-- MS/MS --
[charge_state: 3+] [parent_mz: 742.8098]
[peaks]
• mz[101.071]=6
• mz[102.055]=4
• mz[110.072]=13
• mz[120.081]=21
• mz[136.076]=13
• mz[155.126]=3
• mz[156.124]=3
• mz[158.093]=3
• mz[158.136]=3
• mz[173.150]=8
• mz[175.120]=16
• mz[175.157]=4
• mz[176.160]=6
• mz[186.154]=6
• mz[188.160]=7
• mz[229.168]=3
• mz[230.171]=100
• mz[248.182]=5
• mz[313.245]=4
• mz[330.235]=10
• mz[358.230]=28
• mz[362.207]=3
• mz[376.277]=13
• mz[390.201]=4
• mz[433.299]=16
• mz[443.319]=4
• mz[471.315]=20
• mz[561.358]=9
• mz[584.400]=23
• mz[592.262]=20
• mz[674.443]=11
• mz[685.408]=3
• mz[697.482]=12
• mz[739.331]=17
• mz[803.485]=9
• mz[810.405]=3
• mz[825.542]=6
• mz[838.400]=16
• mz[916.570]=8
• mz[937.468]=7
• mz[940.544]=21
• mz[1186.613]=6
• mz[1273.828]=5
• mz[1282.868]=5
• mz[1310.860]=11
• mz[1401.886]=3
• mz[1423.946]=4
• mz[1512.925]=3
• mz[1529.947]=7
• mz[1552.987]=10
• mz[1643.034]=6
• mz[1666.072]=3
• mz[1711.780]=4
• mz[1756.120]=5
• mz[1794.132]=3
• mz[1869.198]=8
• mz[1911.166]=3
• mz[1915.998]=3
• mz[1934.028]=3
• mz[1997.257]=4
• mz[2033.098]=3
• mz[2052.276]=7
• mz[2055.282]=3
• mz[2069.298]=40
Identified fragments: 376.277 y1, 433.299 y2, 561.358 y3, 674.443 y4, 803.485 y5, 916.570 y6, 1273.828 y7, 1401.886 y8, 1529.947 y9, 1643.034 y10, 1756.120 y11, 1869.198 y12, 358.230 b1, 471.315 b2, 584.400 b3, 697.482 b4, 825.542 b5, 1310.860 b7, 1423.946 b8, 1552.987 b9, 1666.072 b10, 1794.132 b11, 1512.925 y9-NH3, 330.235 a1, 443.319 a2, 1282.868 a7, 101.071 imm. Q, 102.055 imm. E, 230.171 whole tag
Proposed peptide: [+229.1629]-QLLIQQK[+229.1629]LELQGK[+229.1629] [secure]
PTMs: a TMT 6/10/11-plex tag on the N-terminus, a TMT 6/10/11-plex tag on K7 and a TMT 6/10/11-plex tag on K13
Formula: C93[13C]12H183N22[15N]3O26
Calculated mass: 2225.4080 Da
Share of listed intensity explained: 55%
Bonds covered: 12 of 12
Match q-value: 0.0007
Species: Homo sapiens

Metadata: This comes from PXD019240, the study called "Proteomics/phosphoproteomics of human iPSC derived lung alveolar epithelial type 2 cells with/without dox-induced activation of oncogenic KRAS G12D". Sample: Homo sapiens. Sample details: strain: iPSC line with NKX2-1 GFP and SFTPC tdTomato reporters; material: iPSC-derived alveolar epithelial type 2 cells; genotype: doxycycline-inducible KRAS G12D in AAVS1; extract: whole proteome; tmt mix: doxycycline vs vehicle. Peptides were produced with trypsin as the protease. The data come from Q Exactive HF-X. Processing: isotope clusters collapsed and converted to charge 1; other peaks left as measured.